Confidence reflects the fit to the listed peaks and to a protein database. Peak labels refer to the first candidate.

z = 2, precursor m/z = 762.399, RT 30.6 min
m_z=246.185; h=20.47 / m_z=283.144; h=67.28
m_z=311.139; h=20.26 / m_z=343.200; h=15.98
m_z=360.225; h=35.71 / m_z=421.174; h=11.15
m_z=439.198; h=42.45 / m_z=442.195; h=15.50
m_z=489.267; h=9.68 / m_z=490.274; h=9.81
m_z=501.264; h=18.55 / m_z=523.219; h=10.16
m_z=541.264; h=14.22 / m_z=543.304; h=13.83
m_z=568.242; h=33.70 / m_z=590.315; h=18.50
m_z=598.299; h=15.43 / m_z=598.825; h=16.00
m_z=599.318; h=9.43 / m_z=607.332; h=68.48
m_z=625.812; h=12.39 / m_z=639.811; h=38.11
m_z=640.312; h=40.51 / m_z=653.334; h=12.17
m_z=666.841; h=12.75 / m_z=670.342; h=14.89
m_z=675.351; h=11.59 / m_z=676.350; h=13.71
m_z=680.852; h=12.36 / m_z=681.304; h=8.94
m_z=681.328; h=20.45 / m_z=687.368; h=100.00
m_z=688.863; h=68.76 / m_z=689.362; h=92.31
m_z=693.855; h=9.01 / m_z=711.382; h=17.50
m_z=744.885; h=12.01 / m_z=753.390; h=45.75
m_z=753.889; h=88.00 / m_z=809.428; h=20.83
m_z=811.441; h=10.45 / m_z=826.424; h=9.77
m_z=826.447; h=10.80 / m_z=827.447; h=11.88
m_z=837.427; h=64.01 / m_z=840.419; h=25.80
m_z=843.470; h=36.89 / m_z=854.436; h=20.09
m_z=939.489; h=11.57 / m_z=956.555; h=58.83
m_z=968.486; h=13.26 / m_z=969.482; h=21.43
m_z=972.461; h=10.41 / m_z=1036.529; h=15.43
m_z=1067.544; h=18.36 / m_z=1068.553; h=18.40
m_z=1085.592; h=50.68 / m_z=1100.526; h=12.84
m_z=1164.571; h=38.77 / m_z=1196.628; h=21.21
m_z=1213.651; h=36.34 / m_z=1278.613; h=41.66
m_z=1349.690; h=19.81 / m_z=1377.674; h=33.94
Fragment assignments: 246.185: y2; 360.225: y3; 489.267: y4; 590.315: y5; 687.368: y6; 843.470: y7; 956.555: y8; 1085.592: y9; 543.304: y9(2+); 1213.651: y10; 607.332: y10(2+); 688.863: y11(2+); 311.139: b2; 439.198: b3; 568.242: b4; 681.328: b5; 837.427: b6; 1164.571: b9; 1278.613: b10; 639.811: b10(2+); 1377.674: b11; 343.200: y3-17; 670.342: y6-17; 826.447: y7-17; 1196.628: y10-17; 283.144: a2; 653.334: a5; 809.428: a6; 1349.690: a11; 753.390: parent-18(2+); 753.889: parent-17(2+); 421.174: int(YQE); 442.195: int(PTEN); 541.264: int(PTENV); 640.312: b10(2+)+i; 689.362: y11(2+)+i
Candidates:
#1 FYQELRPTENVK (almost certain, 99%)
Modified residues: none
Chemical formula: C69H106N18O21
Intensity explained: 78%
Bonds covered: 11 of 11
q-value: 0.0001

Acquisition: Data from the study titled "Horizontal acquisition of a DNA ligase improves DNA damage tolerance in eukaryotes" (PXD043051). The sample comes from Adineta vaga. Sample conditions: material: whole animal soluble protein extract. For digestion, trypsin was used. What were the spectra measured on? timsTOF Pro.